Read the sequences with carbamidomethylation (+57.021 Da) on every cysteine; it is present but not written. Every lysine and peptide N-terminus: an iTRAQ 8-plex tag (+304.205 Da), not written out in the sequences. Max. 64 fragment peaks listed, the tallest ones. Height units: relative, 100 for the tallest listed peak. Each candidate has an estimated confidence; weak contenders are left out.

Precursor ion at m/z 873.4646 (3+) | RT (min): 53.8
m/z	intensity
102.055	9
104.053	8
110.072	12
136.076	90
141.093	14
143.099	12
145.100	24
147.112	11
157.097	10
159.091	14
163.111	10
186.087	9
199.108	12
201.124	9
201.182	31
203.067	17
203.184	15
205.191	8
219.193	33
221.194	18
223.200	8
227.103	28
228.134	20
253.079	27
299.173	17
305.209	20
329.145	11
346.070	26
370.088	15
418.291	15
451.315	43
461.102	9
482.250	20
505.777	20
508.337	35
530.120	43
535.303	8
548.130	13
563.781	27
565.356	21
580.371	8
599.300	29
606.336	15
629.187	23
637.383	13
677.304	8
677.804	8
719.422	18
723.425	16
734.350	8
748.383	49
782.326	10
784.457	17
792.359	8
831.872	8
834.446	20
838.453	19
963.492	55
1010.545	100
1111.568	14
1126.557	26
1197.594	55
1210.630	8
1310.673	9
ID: TEAIDEYAINAIPEFEGK
How sure: confident, 99%
Chemical formula: C104[13C]14H184N26[15N]2O38
Calculated mass: 2617.3737 Da
Error: -0.6 ppm
Intensity explained: 41%
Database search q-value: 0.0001
Measured neutral mass: 2617.372 Da
Cleavage: one end was not made by the enzyme
Residues the ladder does not order: T1-E2, N10-I12, P13-E14
Fragment ions:
* 102.055 = imm. E
* 136.076 = imm. Y
* 299.173 = internal AIN
* 451.315 = y1
* 505.777 = y6^2+
* 508.337 = y2
* 535.303 = b2
* 606.336 = b3
* 637.383 = y3
* 719.422 = b4
* 784.457 = y4
* 834.446 = b5
* 963.492 = b6
* 1010.545 = y6
* 1126.557 = b7
* 1197.594 = b8
* 1310.673 = b9

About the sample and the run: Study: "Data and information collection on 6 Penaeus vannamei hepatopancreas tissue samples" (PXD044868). Sample origin: Penaeus vannamei. Sample conditions: material: hepatopancreas; treatment: white spot syndrome virus infection; time: 12 h post infection. Digestion enzyme: trypsin. Source instrument: Q Exactive HF.